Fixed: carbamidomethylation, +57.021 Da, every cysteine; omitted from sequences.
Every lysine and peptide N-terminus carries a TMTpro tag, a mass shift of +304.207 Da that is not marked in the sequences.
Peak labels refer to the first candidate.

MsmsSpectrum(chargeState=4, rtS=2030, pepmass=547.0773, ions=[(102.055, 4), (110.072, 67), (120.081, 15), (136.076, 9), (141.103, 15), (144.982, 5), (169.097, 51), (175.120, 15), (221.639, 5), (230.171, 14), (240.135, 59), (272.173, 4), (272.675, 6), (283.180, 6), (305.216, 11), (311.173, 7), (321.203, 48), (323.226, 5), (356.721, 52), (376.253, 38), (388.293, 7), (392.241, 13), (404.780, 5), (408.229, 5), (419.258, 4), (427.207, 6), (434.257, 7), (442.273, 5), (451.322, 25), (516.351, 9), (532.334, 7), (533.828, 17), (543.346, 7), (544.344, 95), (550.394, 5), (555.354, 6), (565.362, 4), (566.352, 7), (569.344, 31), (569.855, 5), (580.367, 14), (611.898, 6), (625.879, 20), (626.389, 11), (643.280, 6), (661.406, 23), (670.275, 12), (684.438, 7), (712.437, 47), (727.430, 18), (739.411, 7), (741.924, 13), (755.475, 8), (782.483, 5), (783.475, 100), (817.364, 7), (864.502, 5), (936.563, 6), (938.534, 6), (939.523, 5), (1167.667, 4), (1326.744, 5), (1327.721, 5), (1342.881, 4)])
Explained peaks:
451.32	y1 +K
580.37	y2 +E
727.43	y3 +F
864.50	y4 +H
376.25	b1 +A
404.78	b2 2+ +K
533.83	b4 2+ +EE
569.34	b5 2+ +A
625.88	b6 2+ +L
661.41	b7 2+ +A
102.06	imm E
110.07	imm H
120.08	imm F
305.22	intact tag
Top hit: AKEEALAHFEK 99%
Molecular formula: C81[13C]21H164N18[15N]6O27
Calculated mass: 2184.2724 Da
Precursor mass error: +3.5 ppm
Bond coverage: 9 of 10
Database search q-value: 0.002
Species: Mus musculus

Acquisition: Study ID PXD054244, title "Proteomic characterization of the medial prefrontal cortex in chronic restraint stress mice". Species: Mus musculus. The sample: material: medial prefrontal cortex. Digestion was done with trypsin. Measured on Orbitrap Fusion Lumos.